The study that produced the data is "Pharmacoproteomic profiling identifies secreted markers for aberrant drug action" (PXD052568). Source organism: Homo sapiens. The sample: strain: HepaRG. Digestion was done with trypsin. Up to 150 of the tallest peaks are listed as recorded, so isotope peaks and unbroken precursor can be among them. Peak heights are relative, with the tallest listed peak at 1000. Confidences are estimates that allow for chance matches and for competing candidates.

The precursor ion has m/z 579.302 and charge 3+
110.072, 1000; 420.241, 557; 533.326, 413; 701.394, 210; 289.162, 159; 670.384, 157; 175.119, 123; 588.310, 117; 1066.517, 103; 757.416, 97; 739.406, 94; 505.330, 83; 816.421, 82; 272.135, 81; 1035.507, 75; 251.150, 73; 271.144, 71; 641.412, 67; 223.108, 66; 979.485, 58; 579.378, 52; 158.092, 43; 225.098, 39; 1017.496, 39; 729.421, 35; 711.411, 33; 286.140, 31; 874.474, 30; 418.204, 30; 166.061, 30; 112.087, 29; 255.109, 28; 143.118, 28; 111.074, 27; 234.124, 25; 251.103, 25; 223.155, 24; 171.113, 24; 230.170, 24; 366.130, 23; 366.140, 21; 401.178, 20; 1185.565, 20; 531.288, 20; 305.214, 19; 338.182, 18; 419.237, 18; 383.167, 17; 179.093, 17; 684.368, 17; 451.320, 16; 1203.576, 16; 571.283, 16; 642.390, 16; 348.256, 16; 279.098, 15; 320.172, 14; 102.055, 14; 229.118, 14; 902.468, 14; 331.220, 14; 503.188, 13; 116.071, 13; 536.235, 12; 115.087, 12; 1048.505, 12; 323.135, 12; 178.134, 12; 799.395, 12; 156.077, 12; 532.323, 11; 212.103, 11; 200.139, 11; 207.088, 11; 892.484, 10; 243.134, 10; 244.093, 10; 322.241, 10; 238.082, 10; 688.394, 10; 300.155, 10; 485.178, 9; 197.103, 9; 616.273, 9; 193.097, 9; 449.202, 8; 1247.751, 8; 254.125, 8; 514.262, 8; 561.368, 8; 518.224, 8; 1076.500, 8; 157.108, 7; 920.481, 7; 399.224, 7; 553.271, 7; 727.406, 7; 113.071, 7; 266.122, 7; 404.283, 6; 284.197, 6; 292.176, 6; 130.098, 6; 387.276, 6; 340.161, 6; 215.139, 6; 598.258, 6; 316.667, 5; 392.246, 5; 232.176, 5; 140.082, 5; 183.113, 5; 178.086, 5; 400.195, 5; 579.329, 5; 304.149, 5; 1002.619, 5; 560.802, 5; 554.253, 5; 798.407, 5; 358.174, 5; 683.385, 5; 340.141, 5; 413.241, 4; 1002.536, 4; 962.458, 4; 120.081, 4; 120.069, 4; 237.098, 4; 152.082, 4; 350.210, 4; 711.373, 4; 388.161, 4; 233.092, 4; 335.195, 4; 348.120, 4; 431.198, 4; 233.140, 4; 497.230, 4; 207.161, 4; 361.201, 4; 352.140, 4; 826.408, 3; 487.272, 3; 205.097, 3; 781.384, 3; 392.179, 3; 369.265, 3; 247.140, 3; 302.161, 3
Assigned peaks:
Imm-H 110.072
b(1) 420.241
b(2) 533.326
y(6) 701.394
y(2) 289.162
b(3) 670.384
y(1) 175.119
y(5) 588.310
y(9) 1066.517
b(4) 757.416
b(4)-H2O 739.406
a(2) 505.330
y(7) 816.421
y(2)-NH3 272.135
b(6) 1035.507
int(LH) 251.150
int(SY-CO) 223.108
y(8) 979.485
y(1)-NH3 158.092
int(HS) 225.098
b(6)-H2O 1017.496
a(4) 729.421
int(DLG) 286.140
y(3) 418.204
Imm-R-NH3 112.087
int(LG-CO) 143.118
Imm-H 13C 111.074
int(SY) 251.103
int(LH-CO) 223.155
int(LG) 171.113
int(SYD) 366.130
y(3)-NH3 401.178
y(10)-H2O 1185.565
y(4) 531.288
whole tag 305.214
int(LHS) 338.182
y(6)-NH3 684.368
y(10) 1203.576
y(5)-NH3 571.283
a(3) 642.390
int(YD) 279.098
int(LHS-H2O) 320.172
Imm-E 102.055
int(DL) 229.118
b(5)-H2O 902.468
int(HSYD) 503.188
y(9)-H2O 1048.505
y(7)-NH3 799.395
int(HS-H2O) 207.088
a(5) 892.484
int(IE) 243.134
int(EN) 244.093
int(GIE) 300.155
int(HS-CO) 197.103
int(YDLG) 449.202
y(4)-NH3 514.262
y(1)-H2O 157.108
b(5) 920.481
int(DLGI) 399.224
int(LGI) 284.197
int(IE-CO) 215.139
a(1) 392.246
y(3)-H2O 400.195
y(7)-H2O 798.407
y(6)-H2O 683.385
int(LGIE) 413.241
y(8)-NH3 962.458
int(HSY) 388.161
int(SY-H2O) 233.092
int(SYD-H2O) 348.120
int(YDL) 392.179
Putative peptide: [+304.2071]-DLHSYDLGIENR (99%)
PTMs: a TMTpro tag on the N-terminus
Matched intensity: 83%
Protein match: Isocitrate dehydrogenase [NADP] cytoplasmic (IDH1, O75874)
Precursor neutral mass: 1734.884 Da
Specificity: one end was not made by the enzyme